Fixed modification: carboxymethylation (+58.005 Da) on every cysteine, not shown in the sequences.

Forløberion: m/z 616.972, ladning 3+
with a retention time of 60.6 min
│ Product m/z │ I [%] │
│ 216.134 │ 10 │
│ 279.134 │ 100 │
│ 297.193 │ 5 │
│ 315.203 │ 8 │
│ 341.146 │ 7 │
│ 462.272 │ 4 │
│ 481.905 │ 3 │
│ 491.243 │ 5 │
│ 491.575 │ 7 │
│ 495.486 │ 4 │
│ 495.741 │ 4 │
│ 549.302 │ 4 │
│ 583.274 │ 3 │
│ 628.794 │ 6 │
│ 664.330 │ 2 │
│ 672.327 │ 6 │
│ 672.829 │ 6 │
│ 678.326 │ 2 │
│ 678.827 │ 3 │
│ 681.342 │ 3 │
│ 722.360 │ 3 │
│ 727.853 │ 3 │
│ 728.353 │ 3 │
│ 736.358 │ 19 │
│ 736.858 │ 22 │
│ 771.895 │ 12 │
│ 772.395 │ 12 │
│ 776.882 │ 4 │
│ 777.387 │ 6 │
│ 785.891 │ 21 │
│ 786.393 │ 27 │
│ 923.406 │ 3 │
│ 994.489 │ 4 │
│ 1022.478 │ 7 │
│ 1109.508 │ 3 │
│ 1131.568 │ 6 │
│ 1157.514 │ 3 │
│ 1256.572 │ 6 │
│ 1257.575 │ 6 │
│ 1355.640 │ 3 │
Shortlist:
- SKVFSPGPHGHPDQVPY (confidence 99%)
Modifications: none | Elemental formula: C85H121N23O24 | Calculated mass: 1847.8955 Da | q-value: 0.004 | Precursor neutral mass: 1847.894 Da
Interpreted peaks:
| m/z | ion |
|---|---|
| 216.134 | b2 |
| 279.134 | y2 |
| 297.193 | b3-H2O |
| 315.203 | b3 |
| 341.146 | int. PDQ |
| 462.272 | b4 |
| 549.302 | b5 |
| 583.274 | int. PGPHGH |
| 672.327 | b13^2+ |
| 672.829 | b13^2+ 13C |
| 736.358 | b14^2+ |
| 736.858 | b14^2+ 13C |
| 776.882 | b15-H2O^2+ |
| 777.387 | b15-H2O^2+ 13C |
| 785.891 | b15^2+ |
| 786.393 | b15^2+ 13C |
| 1131.568 | b11 |

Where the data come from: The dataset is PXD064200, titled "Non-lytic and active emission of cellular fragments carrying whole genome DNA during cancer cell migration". The sample analysed here came from Mus musculus. Peptides were produced with trypsin as the protease. Instrument | Orbitrap Fusion.